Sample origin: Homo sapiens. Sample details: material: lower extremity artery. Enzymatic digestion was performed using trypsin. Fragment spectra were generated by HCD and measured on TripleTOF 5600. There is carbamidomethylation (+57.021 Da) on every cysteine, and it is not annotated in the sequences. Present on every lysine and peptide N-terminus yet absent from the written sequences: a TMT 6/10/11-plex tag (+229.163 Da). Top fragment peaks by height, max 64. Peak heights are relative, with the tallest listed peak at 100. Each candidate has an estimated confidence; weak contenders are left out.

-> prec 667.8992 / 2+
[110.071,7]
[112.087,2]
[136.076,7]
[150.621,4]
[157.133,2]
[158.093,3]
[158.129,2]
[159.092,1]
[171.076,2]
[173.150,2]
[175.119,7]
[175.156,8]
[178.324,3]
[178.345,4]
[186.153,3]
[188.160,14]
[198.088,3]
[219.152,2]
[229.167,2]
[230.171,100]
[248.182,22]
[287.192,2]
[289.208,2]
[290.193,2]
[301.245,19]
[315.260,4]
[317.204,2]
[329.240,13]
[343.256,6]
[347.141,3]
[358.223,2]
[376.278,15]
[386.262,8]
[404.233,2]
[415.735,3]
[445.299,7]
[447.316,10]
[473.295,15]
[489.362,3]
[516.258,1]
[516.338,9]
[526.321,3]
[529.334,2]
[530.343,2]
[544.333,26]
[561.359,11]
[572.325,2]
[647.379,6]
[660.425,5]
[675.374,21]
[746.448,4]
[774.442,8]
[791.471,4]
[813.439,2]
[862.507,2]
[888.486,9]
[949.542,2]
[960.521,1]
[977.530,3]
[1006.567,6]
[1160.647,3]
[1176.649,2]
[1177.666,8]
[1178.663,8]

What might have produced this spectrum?
VGSAMVNAK (0.99)

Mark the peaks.
mz,ion
230.171,tag ion
301.245,a1
329.240,b1
347.141,internal-GSAM
376.278,y1
386.262,b2
445.299,a3
447.316,y2
473.295,b3
516.338,a4
526.321,b4-H2O
544.333,b4
561.359,y3
647.379,a5
660.425,y4
675.374,b5
746.448,a6
774.442,b6
791.471,y5
862.507,y6
888.486,b7
949.542,y7
1006.567,y8

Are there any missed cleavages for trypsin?
Count: 0.

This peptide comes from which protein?
Coagulation factor XIII A chain (F13A1, P00488), residues 262 to 270.

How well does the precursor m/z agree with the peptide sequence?
That is an error of +3.4 ppm, since the calculated m/z is 667.8970.

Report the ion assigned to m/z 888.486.
Ion: b7. m/z: 888.486. Corresponds to the first 7 residues (VGSAMVN), charge 1+.